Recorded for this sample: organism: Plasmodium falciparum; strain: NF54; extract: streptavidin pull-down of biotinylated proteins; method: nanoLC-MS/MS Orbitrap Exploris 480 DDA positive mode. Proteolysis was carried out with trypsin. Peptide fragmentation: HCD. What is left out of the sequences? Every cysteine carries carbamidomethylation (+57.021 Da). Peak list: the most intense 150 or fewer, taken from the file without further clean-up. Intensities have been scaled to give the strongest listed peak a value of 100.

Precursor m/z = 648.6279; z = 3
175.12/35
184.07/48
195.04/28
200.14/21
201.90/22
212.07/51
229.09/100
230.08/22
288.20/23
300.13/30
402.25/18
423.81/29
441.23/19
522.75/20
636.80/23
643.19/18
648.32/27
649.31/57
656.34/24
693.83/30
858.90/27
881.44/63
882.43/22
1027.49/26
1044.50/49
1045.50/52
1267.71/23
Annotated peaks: 175.12 [y1]; 288.20 [y2]; 402.25 [y3]; 881.44 [y7]; 441.23 [y7 2+]; 1044.50 [y8]; 522.75 [y8 2+]; 636.80 [y10 2+]; 693.83 [y11 2+]; 229.09 [b2]; 300.13 [b3]; 1027.49 [y8-NH3]; 212.07 [b2-NH3]; 230.08 [internal-ND]; 1045.50 [y8 M+1]
Sequences that fit:
  NNAEENDLYNNNHNLR (high, 99%)
PTMs: none; Calculated mass: 1942.8518 Da; Error: +5.2 ppm; Bond coverage: 9 of 15; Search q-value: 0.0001; Observed mass: 1942.862 Da